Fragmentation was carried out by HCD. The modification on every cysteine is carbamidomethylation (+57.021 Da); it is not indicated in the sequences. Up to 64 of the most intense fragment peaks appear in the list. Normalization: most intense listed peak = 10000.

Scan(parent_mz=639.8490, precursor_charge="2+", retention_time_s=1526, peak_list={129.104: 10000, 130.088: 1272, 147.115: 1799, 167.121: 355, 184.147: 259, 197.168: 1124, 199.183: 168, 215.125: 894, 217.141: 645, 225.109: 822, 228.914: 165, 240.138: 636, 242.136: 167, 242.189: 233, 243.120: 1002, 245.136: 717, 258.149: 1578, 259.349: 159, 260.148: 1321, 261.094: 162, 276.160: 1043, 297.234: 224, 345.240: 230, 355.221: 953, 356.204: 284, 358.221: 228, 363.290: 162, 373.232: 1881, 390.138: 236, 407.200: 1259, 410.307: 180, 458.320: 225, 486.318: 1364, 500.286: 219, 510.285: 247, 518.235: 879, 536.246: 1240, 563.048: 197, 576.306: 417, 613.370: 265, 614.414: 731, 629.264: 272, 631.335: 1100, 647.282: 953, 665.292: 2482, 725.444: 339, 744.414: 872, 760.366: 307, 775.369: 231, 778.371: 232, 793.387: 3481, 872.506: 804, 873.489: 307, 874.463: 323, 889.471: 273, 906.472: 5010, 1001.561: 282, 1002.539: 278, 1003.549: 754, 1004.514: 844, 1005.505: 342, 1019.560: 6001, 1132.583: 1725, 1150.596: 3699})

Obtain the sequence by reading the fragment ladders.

Precursor m/z = 639.8490, charge = 2+, neutral mass = 1277.683 Da.

From a start of water plus a proton (19.018), the y ions read from the C-terminal end:
y1 147.115: +128.097 = K
y2 276.160: +129.045 = E
y3 407.200: +131.040 = M
y4 536.246: +129.046 = E
y5 665.292: +129.046 = E
y6 793.387: +128.095 = K
y7 906.472: +113.085 = L/I
y8 1019.560: +113.088 = L/I
y9 1150.596: +131.036 = M
Difference between MH+ and the last y ion: 128.09 = K

b ions, from the N-terminus, starting at a proton (1.007):
b2 260.148: +259.141 = a gap consistent with K + M
b3 373.232: +113.084 = L/I
b4 486.318: +113.086 = L/I
b5 614.414: +128.096 = K
b7 872.506: +258.092 = maybe E + E
b8 1003.549: +131.043 = M
b9 1132.583: +129.034 = E
Gap between the last b ion and the whole peptide (MH+, less water): 128.10 = K

The matching sequence is KMILKEEMEK, which has a calculated mass of 1277.672 Da. Note that the steps do not separate L from I.

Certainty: very strong
Peak annotations:
- y1-H2O, 129.104
- y1-NH3, 130.088
- y1, 147.115
- internal MI-CO, 217.141
- b2-H2O, 242.136
- internal LK, 242.189
- b2-NH3, 243.120
- internal MI, 245.136
- y2-H2O, 258.149
- b2, 260.148
- internal EM, 261.094
- y2, 276.160
- a3, 345.240
- b3-H2O, 355.221
- b3-NH3, 356.204
- internal MIL, 358.221
- b3, 373.232
- internal EEM, 390.138
- y3, 407.200
- a4, 458.320
- b4, 486.318
- y8 2+, 510.285
- y4-H2O, 518.235
- y4, 536.246
- b5, 614.414
- precursor-NH3 2+, 631.335
- y5-H2O, 647.282
- y5, 665.292
- b6-H2O, 725.444
- y6-H2O, 775.369
- y6, 793.387
- b7, 872.506
- y7, 906.472
- y8-H2O, 1001.561
- y8-NH3, 1002.539
- b8, 1003.549
- y8, 1019.560
- b9, 1132.583
- y9, 1150.596